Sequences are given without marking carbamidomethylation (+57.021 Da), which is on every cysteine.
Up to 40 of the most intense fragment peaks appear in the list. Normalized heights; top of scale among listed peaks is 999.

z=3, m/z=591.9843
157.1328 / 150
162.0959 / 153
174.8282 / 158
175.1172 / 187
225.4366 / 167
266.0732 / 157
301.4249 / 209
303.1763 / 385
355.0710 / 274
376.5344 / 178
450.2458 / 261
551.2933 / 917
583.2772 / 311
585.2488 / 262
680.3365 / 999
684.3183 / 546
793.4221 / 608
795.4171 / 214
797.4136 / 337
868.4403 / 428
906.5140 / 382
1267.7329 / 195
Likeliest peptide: LAPDVSDAVLLETFAGR
Chance of being right: 99%
Also possible: nothing close
Formula: C79H128N20O26
Calculated monoisotopic mass: 1772.9309 Da
Matched intensity: 64%
Bonds covered: 8 of 16
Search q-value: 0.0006
Measured neutral mass: 1772.931 Da
Termini: one end was not made by the enzyme
Labelled peaks: 157.1328: a2, 175.1172: y1, 303.1763: y3, 450.2458: y4, 551.2933: y5, 585.2488: internal PDVSDA, 680.3365: y6, 793.4221: y7, 795.4171: y15²⁺, 868.4403: b9, 906.5140: y8

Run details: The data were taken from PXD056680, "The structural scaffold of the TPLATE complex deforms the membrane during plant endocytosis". Sample: Arabidopsis thaliana. Proteolytic enzyme: trypsin.